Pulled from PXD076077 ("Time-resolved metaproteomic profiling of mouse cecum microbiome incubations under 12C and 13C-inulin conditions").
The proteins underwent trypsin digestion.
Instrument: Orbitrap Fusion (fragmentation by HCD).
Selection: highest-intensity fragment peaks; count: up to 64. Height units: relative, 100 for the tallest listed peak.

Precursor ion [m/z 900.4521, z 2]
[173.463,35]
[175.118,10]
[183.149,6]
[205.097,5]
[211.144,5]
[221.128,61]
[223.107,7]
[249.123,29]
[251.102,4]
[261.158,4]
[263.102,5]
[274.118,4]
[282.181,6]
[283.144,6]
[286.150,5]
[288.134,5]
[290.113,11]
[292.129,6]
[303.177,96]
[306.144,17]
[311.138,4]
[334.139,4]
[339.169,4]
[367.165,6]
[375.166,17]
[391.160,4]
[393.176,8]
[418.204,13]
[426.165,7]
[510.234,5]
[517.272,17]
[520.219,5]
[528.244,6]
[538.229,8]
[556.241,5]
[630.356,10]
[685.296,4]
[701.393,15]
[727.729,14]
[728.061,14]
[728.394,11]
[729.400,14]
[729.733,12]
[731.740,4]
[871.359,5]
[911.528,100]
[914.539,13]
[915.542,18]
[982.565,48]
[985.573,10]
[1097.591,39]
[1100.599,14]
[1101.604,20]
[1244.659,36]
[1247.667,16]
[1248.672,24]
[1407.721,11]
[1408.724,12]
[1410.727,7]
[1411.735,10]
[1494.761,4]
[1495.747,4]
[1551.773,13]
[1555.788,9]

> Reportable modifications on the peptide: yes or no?
Nope.

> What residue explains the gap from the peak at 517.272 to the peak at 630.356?
Peak-to-peak difference 113.084; matches leucine or isoleucine (L/I), residue mass 113.084.

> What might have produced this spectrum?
{"TFGSYFDAPIAIVDQR": 0.99}

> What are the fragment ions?
175.118 = y1; 303.177 = y2; 418.204 = y3; 517.272 = y4; 630.356 = y5; 701.393 = y6; 911.528 = y8; 982.565 = y9; 1097.591 = y10; 1244.659 = y11; 1407.721 = y12; 1494.761 = y13; 1551.773 = y14; 249.123 = b2; 306.144 = b3; 393.176 = b4; 556.241 = b5; 286.150 = y2-17; 288.134 = b3-18; 375.166 = b4-18; 538.229 = b5-18; 685.296 = b6-18; 871.359 = b8-18; 221.128 = a2; 528.244 = a5; 183.149 = int(PI-28); 205.097 = int(FG); 211.144 = int(PI); 223.107 = int(SY-28); 251.102 = int(SY); 263.102 = int(FD); 274.118 = int(FGS-18); 282.181 = int(API); 283.144 = int(YF-28); 292.129 = int(FGS); 311.138 = int(YF); 334.139 = int(FDA); 426.165 = int(YFD); 1408.724 = y12 iso1

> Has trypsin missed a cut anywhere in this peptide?
Zero missed sites.

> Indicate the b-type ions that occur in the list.
b2, b3, b4 and b5.

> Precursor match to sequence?
The deviation from the calculated m/z of 900.4518 is +0.4 ppm.